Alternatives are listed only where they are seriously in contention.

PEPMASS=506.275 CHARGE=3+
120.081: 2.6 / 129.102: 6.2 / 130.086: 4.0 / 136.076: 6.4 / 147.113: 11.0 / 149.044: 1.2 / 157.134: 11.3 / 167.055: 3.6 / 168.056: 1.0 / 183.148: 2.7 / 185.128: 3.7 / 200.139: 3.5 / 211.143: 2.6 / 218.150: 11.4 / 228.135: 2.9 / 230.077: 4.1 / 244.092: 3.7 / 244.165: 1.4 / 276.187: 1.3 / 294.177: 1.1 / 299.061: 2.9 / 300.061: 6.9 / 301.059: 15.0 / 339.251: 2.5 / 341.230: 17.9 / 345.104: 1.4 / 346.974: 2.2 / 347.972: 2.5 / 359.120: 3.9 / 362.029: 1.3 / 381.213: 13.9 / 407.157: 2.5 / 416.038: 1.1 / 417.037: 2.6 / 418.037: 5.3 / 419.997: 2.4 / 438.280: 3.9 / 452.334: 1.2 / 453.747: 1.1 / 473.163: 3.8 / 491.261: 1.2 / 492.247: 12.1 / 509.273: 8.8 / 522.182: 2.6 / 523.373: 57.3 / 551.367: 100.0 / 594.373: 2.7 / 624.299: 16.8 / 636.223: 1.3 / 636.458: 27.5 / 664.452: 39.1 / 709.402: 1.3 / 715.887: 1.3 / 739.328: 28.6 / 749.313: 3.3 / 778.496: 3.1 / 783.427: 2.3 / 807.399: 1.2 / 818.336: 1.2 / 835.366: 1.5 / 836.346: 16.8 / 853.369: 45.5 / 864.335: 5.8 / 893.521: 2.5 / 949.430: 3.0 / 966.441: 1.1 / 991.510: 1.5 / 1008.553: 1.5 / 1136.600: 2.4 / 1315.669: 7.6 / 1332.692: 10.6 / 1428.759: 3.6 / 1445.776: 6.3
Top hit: ALRPLLNDDQYAK - confident
Modified residues: none
Calculated monoisotopic mass: 1515.8045 Da
Share of listed intensity explained: 87%
Bond coverage: 12 of 12
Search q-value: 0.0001
Stretches of unproven order: none
Fragment ions: 129.102 y1-H2O; 130.086 y1-NH3; 136.076 imm Y; 147.113 y1; 157.134 a2; 183.148 int PL-CO; 185.128 b2; 200.139 y2-H2O; 211.143 int PL; 218.150 y2; 228.135 int LN; 230.077 int ND; 244.092 int DQ; 276.187 b5^2; 341.230 b3; 345.104 int NDD; 359.120 int DDQ; 381.213 y3; 407.157 int DQY; 438.280 b4; 473.163 int NDDQ; 491.261 y4-H2O; 492.247 y4-NH3; 509.273 y4; 522.182 int DDQY; 523.373 a5; 551.367 b5; 624.299 y5; 636.458 a6; 664.452 b6; 739.328 y6; 778.496 b7; 835.366 y7-H2O; 836.346 y7-NH3; 853.369 y7; 893.521 b8; 949.430 y8-NH3; 1008.553 b9; 1136.600 b10; 1315.669 y11-NH3; 1332.692 y11; 1428.759 y12-NH3; 1445.776 y12

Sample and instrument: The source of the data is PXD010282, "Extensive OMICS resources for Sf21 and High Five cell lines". Species in the dataset: Spodoptera frugiperda and Trichoplusia ni. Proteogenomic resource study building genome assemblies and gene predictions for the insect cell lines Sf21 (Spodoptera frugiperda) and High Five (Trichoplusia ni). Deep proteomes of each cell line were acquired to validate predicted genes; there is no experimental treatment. Conditions of this sample: strain: High Five; material: cells; extract: tryptic peptides, high pH reversed-phase prefractionated; method: MaxQuant Andromeda peak list, HCD FTMS. Cleavage enzyme: trypsin. Fragment m/z values are singly charged equivalents where a charge could be assigned, and as recorded otherwise.